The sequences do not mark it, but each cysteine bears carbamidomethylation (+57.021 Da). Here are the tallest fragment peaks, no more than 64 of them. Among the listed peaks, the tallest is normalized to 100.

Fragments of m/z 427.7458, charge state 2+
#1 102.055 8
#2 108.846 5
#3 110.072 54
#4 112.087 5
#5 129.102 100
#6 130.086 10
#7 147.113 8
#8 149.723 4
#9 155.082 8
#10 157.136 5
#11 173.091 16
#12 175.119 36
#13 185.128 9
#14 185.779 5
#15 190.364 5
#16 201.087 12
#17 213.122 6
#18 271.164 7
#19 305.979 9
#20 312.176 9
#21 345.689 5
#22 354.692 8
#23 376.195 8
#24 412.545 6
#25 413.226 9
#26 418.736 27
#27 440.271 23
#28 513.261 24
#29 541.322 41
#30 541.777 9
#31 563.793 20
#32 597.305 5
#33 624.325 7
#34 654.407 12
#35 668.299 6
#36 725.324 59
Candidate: EALTHRK (weak)
Precursor neutral mass: 853.477 Da
Peak identities: 129.102 is y1-H2O; 110.072 is imm(H); 541.322 is y4; 418.736 is prec-H2O²⁺; 440.271 is y3; 173.091 is a2; 201.087 is b2; 654.407 is y5; 130.086 is y1-NH3; 102.055 is a1; 147.113 is y1; 354.692 is b6²⁺; 271.164 is y4²⁺; 345.689 is b6-H2O²⁺; 112.087 is imm(R-NH3)

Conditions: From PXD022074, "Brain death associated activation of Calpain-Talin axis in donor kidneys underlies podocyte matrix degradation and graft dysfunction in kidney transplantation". Sample source (organism): Homo sapiens. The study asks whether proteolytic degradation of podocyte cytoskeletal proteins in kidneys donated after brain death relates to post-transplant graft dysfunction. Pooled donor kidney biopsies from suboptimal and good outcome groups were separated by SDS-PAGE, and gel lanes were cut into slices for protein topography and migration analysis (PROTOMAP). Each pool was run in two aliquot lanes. The proteins were cleaved with trypsin. The data come from Q Exactive HF.